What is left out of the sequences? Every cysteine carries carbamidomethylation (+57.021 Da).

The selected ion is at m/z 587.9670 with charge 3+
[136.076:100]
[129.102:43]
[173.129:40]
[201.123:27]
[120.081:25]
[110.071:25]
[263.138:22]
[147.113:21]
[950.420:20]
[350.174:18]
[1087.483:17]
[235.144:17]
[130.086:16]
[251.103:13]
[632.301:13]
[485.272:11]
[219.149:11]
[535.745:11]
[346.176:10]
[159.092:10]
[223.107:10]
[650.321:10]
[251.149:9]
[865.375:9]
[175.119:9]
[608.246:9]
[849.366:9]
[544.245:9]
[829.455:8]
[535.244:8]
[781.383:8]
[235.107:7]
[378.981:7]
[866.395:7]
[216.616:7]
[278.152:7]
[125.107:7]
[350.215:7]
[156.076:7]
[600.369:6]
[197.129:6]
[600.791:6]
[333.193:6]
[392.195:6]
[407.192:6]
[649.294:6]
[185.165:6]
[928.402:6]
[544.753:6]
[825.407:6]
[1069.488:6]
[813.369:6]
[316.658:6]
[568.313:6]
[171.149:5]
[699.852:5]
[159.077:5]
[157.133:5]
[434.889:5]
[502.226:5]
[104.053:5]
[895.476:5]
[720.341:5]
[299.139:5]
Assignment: LSYVVLHTEAQENMK
Confidence: 99%
Mass error: +1.4 ppm; Backbone bonds with an ion: 12 of 14; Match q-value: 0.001; Stretches of unproven order: L1-S2, Q11-E12
Fragment assignments:
136.076,immonium Y
129.102,y1-H2O
173.129,a2
201.123,b2
110.071,immonium H
263.138,int. YV
147.113,y1
950.420,y8
1087.483,y9
235.144,int. YV-CO
130.086,y1-NH3
251.103,int. SY
346.176,b3-H2O
223.107,int. SY-CO
650.321,y11²⁺
251.149,int. LH
849.366,y7
544.245,y9²⁺
535.244,y9-H2O²⁺
781.383,y13²⁺
278.152,y2
350.215,int. VLH
600.791,y10²⁺
392.195,y3
649.294,y5
699.852,y12²⁺
104.053,immonium M
720.341,y6

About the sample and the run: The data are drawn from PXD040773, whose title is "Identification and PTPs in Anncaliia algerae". The sample material stems from Anncaliia algerae. The study sought new polar tube proteins of the microsporidian Anncaliia algerae. Polar tubes were purified from germinated spores, and their proteins were extracted in three ways (total extract, SDS extract, and sequential SDS then DTT extract) and identified by LC-MS/MS. The protein sample was treated with trypsin for digestion. Recorded with HCD fragmentation (instrument: Q Exactive HF).